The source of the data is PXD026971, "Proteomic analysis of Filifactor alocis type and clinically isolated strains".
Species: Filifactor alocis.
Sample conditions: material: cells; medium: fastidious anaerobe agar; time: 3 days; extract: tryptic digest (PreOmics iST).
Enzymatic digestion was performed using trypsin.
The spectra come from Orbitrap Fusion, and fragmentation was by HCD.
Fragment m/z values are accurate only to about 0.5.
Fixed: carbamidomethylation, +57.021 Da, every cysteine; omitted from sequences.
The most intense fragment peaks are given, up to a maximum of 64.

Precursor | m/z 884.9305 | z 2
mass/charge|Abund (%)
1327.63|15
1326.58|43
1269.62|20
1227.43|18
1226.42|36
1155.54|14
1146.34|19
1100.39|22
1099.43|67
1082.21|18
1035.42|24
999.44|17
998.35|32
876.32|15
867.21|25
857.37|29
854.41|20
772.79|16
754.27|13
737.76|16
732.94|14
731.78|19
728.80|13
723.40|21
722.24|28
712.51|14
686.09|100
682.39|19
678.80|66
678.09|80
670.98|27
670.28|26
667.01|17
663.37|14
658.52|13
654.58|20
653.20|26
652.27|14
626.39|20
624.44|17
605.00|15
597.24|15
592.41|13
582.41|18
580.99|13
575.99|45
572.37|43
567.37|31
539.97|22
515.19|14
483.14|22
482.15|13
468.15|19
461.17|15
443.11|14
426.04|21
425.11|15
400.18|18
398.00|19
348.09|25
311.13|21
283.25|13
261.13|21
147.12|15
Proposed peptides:
- GDVGNGGLTLYNM(ox)LSNK, 99%
Elemental formula: C74H121N21O27S
Bonds covered: 9 of 16
Species: Filifactor alocis
Measured neutral mass: 1767.846 Da
Peak assignments:
* 147.12 = y1
* 261.13 = y2
* 311.13 = b4-H2O
* 348.09 = y3
* 425.11 = b5-H2O
* 426.04 = b5-NH3
* 443.11 = b5
* 461.17 = y4
* 482.15 = b6-H2O
* 483.14 = b6-NH3
* 652.27 = b8-H2O
* 653.20 = b8-NH3
* 670.28 = b8
* 722.24 = y6
* 754.27 = b9-NH3
* 998.35 = y8
* 999.44 = y8 13C
* 1099.43 = y9
* 1100.39 = y9 13C
* 1269.62 = y11
* 1326.58 = y12
* 1327.63 = y12 13C